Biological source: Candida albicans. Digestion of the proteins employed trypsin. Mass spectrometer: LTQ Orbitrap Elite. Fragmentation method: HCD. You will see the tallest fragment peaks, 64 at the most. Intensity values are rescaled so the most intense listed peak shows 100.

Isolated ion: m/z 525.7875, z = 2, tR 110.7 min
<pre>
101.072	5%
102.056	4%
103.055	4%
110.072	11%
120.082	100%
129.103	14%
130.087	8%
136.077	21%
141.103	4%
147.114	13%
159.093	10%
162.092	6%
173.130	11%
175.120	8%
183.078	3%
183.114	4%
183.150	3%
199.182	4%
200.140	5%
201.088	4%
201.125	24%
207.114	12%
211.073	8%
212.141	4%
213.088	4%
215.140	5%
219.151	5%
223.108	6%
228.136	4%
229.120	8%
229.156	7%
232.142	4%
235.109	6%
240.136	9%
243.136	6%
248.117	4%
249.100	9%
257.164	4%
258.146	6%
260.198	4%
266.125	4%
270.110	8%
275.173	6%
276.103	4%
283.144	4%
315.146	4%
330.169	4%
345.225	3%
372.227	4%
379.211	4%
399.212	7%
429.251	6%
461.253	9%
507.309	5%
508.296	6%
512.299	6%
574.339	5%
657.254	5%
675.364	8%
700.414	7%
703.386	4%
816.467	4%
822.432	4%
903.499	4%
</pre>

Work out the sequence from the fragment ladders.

Precursor m/z 525.7875, charge 2+, neutral mass 1049.560 Da.

With water plus a proton (19.018) as the starting point, the y ladder from the C-terminus reads:
y1 147.114: +128.096 = K
y2 275.173: +128.059 = Q
y3 461.253: +186.080 = W
y4 574.339: +113.086 = L/I
y5 703.386: +129.047 = E
y6 816.467: +113.081 = L/I
y7 903.499: +87.032 = S
From the last y ion up to MH+: 147.07 = F

matched_peptide = FSLEIWQK; calculated_mass = 1049.555 Da. The masses do not tell L from I, so that choice is not read from the ladders.

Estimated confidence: almost certain
Fragment assignments:
- y1, 147.11
- y2, 275.17
- y3, 461.25
- y4, 574.34
- y5, 703.39
- y6, 816.47
- y7, 903.50
- b2, 235.11
- y1-18, 129.10
- y1-17, 130.09
- y2-18, 257.16
- y2-17, 258.15
- a2, 207.11
- internal SLE, 330.17
- immonium Q, 101.07
- immonium E, 102.06
- immonium F, 120.08
- immonium W, 159.09